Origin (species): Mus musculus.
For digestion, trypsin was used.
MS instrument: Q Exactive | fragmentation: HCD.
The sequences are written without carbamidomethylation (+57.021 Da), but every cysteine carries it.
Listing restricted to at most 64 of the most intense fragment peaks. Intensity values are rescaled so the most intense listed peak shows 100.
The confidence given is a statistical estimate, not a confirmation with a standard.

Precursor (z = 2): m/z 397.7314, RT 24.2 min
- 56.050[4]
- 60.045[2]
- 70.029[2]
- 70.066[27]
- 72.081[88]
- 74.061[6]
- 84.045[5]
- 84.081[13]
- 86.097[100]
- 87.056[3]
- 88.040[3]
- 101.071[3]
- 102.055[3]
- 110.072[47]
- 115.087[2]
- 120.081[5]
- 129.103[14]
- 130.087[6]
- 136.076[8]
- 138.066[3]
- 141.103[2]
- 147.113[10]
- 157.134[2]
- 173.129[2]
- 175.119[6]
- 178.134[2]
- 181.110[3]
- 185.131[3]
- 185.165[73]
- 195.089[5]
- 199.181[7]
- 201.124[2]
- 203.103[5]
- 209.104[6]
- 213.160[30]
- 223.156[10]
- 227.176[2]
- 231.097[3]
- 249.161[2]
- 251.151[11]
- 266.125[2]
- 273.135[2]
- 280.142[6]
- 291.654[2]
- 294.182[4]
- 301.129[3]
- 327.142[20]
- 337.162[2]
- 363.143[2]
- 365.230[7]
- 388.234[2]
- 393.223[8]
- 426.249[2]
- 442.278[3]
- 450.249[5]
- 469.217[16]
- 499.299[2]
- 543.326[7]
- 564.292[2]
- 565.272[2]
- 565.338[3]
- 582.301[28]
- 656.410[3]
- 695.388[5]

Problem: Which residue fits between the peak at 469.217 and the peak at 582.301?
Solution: The spacing comes out at 113.084. That corresponds to leucine or isoleucine (L/I), residue mass 113.084.

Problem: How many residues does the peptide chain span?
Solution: 8 residues in total.

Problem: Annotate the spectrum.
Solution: 327.142 is y3+ +HGN, 469.217 is y5+ +AA, 582.301 is y6+ +I, 291.654 is y6++, 695.388 is y7+ +L, 213.160 is b2+ +VL, 565.272 is y6-NH3+, 185.165 is a2+, 181.110 is int. AH-CO, 195.089 is int. HG, 199.181 is int. LI-CO, 209.104 is int. AH, 227.176 is int. LI, 266.125 is int. AHG, 280.142 is int. AAH, 337.162 is int. AAHG, 393.223 is int. IAAH, 72.081 is immonium V, 86.097 is immonium L/I, 87.056 is immonium N, 110.072 is immonium H

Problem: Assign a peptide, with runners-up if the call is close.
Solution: VLIAAHGN
Est. probability: 0.90